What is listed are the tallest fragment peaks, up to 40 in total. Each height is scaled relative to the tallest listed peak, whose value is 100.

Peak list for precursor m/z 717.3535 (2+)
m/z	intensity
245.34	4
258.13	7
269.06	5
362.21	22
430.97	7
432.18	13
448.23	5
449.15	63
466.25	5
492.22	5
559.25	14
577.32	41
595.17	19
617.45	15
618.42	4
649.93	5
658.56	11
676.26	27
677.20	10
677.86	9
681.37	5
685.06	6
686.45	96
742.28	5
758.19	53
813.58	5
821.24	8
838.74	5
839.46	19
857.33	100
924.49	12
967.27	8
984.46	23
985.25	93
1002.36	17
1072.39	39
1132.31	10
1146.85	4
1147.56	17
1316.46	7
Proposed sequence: (ac)-LLYYYVQSPM(ox)V
How sure: high, 90%
Formula: C69H100N12O19S
Theoretical neutral mass: 1432.6948 Da
Precursor error: -1.7 ppm
Cleavages seen: 8 of 10
Observed mass: 1432.692 Da
Peak labels: [(269.06, "b2"), (362.21, "y3"), (430.97, "y4-H2O"), (432.18, "b3"), (449.15, "y4"), (559.25, "y5-H2O"), (577.32, "y5"), (595.17, "b4"), (676.26, "y6"), (677.20, "y6+i"), (758.19, "b5"), (821.24, "y7-H2O"), (839.46, "y7 or b6-H2O"), (857.33, "b6"), (967.27, "b7-H2O"), (984.46, "y8-H2O"), (985.25, "b7"), (1002.36, "y8"), (1072.39, "b8"), (1147.56, "y9-H2O"), (1316.46, "b10")]

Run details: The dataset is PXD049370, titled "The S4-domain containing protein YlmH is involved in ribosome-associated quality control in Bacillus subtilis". The sample was taken from Bacillus subtilis subsp. subtilis str. 168. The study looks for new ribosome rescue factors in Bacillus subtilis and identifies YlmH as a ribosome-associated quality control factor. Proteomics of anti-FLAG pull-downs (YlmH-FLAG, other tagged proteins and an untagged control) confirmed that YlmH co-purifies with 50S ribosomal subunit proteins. Conditions of this sample: strain: 168; material: cells; medium: LB; extract: anti-FLAG affinity pull-down, in-gel tryptic digest. The digesting enzyme was trypsin. Spectra from Q Exactive Plus. Low-resolution MS/MS; allow 0.5 m/z on fragment masses.